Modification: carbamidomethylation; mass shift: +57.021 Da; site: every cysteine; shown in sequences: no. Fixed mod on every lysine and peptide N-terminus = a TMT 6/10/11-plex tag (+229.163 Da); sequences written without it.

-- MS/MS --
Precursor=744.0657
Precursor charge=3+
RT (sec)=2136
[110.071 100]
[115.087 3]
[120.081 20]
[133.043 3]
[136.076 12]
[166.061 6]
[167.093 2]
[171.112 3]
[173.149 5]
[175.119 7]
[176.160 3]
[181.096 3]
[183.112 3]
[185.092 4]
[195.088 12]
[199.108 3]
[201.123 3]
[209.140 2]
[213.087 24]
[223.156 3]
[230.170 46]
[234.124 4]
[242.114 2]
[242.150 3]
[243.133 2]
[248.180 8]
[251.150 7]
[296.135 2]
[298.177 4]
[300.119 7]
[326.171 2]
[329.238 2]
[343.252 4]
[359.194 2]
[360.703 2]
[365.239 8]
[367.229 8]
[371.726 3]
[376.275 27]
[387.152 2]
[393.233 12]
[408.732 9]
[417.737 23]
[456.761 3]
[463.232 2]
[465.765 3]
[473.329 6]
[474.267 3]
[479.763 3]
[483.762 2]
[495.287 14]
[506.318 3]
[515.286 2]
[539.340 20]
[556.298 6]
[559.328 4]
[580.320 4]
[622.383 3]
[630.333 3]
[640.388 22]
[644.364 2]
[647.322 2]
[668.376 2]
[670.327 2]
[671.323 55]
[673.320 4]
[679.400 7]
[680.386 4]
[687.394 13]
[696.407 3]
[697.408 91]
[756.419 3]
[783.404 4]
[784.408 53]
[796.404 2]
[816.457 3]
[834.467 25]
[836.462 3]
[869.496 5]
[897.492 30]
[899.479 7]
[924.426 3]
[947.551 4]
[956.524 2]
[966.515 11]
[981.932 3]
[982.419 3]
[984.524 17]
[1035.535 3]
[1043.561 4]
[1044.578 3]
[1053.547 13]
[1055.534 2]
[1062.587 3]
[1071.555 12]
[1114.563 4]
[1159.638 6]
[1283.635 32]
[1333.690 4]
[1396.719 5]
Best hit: YYDLISSPDIHGTYK (0.99)
Formula: C98[13C]8H158N20[15N]2O30
Calculated mass: 2229.1723 Da
Precursor mass error: +1.3 ppm
Share of listed intensity explained: 78%
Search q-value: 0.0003
Termini: one end was not made by the enzyme
Order not fixed by the main ion series: none
Peak labels:
  110.071 imm(H)
  136.076 imm(Y)
  167.093 internal HG-CO
  183.112 internal IS-H2O
  185.092 internal SP
  195.088 internal HG
  201.123 internal IS
  213.087 internal PD
  223.156 internal IH-CO
  230.170 whole tag
  251.150 internal IH
  296.135 internal HGT
  300.119 internal SPD
  326.171 internal PDI
  365.239 a1
  376.275 y1
  387.152 internal SSPD
  393.233 b1
  408.732 y5-H2O(2+)
  417.737 y5(2+)
  463.232 internal PDIH
  465.765 y6-NH3(2+)
  539.340 y2
  556.298 b2
  580.320 y8(2+)
  640.388 y3
  671.323 b3
  679.400 y4-H2O
  680.386 y4-NH3
  697.408 y4
  784.408 b4
  816.457 y5-H2O
  834.467 y5
  869.496 a5
  897.492 b5
  947.551 y6
  956.524 a6
  966.515 b6-H2O
  984.524 b6
  1043.561 a7
  1053.547 b7-H2O
  1062.587 y7
  1071.555 b7
  1159.638 y8
  1283.635 b9
  1333.690 y10
  1396.719 b10

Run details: The sample was sourced from Homo sapiens. Conditions of this sample: material: vitreous humor. Peptides were generated by digestion with trypsin. The measurements used Orbitrap Exploris 480 as the mass spectrometer and HCD for fragmentation.